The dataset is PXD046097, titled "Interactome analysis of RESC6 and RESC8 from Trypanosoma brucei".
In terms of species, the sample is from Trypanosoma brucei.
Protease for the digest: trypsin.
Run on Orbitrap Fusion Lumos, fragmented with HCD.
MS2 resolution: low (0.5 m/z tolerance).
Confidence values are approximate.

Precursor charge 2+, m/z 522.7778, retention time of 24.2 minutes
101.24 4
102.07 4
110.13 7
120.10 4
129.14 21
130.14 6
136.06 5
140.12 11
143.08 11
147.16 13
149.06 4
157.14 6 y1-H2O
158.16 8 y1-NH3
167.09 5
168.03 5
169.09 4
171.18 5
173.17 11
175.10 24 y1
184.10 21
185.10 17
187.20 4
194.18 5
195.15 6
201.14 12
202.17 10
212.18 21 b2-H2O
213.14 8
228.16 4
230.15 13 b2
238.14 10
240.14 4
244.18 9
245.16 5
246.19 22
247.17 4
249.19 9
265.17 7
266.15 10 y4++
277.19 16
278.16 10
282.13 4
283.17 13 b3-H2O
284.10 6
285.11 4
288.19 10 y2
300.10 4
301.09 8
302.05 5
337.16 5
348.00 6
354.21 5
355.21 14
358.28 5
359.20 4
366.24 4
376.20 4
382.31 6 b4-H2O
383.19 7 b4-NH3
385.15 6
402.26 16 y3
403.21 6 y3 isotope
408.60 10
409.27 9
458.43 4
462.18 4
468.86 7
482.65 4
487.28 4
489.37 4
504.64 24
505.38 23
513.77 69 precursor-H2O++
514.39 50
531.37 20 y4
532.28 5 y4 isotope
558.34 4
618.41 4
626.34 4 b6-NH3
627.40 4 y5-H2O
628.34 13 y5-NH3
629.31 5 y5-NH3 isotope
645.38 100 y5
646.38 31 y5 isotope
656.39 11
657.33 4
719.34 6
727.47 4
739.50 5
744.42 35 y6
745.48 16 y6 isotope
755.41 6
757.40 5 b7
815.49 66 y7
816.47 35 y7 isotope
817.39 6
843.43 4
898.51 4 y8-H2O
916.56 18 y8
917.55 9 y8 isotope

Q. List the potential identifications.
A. QTAVNENIR, probability 99%

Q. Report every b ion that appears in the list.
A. b2 and b7.

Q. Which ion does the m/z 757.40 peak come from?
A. m/z 757.40 represents b7, namely the first 7 residues (QTAVNEN), charge 1+.

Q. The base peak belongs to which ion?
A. m/z 645.38 is identified as y5, representing the last 5 residues (NENIR), charge 1+.